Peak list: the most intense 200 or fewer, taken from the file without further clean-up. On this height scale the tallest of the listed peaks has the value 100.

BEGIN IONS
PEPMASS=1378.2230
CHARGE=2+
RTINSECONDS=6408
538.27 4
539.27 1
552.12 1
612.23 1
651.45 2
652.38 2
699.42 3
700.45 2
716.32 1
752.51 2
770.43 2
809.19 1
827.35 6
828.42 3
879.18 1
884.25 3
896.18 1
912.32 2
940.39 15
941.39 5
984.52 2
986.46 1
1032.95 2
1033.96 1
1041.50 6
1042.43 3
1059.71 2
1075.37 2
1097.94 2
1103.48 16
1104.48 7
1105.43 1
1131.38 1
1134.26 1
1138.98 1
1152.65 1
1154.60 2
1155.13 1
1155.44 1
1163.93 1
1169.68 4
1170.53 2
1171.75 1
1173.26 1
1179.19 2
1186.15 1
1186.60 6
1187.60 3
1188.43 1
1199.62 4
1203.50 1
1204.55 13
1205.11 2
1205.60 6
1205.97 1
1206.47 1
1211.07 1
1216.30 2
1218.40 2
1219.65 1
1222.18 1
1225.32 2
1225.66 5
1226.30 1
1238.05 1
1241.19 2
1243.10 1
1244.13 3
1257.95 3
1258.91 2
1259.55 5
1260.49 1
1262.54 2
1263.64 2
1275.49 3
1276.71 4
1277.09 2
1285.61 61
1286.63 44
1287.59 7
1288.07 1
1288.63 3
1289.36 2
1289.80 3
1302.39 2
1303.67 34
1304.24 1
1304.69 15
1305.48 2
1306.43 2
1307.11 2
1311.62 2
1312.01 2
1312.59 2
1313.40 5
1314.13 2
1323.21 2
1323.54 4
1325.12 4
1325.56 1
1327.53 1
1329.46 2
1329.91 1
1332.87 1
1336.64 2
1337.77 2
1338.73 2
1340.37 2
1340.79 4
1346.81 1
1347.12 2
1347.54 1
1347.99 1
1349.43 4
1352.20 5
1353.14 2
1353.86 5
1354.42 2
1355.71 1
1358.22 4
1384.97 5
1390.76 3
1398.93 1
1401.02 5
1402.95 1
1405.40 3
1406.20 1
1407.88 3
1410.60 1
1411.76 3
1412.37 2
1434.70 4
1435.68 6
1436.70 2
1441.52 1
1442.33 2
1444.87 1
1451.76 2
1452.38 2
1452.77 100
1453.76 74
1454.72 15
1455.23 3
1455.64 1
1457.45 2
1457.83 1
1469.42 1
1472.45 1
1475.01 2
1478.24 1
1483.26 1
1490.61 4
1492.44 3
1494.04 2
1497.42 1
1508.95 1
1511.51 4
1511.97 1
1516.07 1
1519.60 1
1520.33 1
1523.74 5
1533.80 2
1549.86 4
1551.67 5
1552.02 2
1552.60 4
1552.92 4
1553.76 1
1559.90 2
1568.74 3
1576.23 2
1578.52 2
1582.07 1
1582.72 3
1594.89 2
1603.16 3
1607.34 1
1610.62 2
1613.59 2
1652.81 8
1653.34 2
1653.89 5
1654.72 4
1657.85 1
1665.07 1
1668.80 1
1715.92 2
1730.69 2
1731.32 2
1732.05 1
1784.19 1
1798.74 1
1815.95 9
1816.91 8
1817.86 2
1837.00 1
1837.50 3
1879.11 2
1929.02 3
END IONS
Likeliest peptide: (+304.21)-C(+57.02)SFQIYTVPWQGTMTLSK(+304.21) (high, 99%)
PTMs: a TMTpro tag on the N-terminus, carbamidomethylation on C1 and a TMTpro tag on K18 | Intensity explained: 54% | Bond coverage: 10 of 17 | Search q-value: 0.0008 | Precursor neutral mass: 2754.431 Da
Annotation: 538.27 y2; 539.27 y2 isotope; 699.42 b3; 752.51 y4; 827.35 b4; 828.42 b4 isotope; 940.39 b5; 941.39 b5 isotope; 1041.50 y7; 1042.43 y7 isotope; 1103.48 b6; 1104.48 b6 isotope; 1169.68 y8; 1170.53 y8 isotope; 1186.60 b7-H2O; 1204.55 b7; 1285.61 b8-H2O; 1286.63 b8-H2O isotope; 1303.67 b8; 1337.77 y9-H2O; 1338.73 y9-H2O isotope; 1434.70 y10-H2O; 1435.68 y10-NH3; 1436.70 y10-NH3 isotope; 1452.77 y10; 1453.76 y10 isotope; 1568.74 b10-H2O; 1652.81 y12; 1815.95 y13; 1816.91 y13 isotope; 1929.02 y14

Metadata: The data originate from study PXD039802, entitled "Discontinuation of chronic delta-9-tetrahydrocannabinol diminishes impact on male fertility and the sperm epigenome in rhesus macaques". Organism of origin: Macaca mulatta. Conditions of this sample: run type: fraction series; material: seminal fluid; mixed conditions: pre-THC, moderate THC, heavy THC and post-discontinuation samples plus pooled reference. Protein digestion was performed with trypsin. The spectra were recorded on Orbitrap Fusion. Fragment tolerance: 0.5 m/z.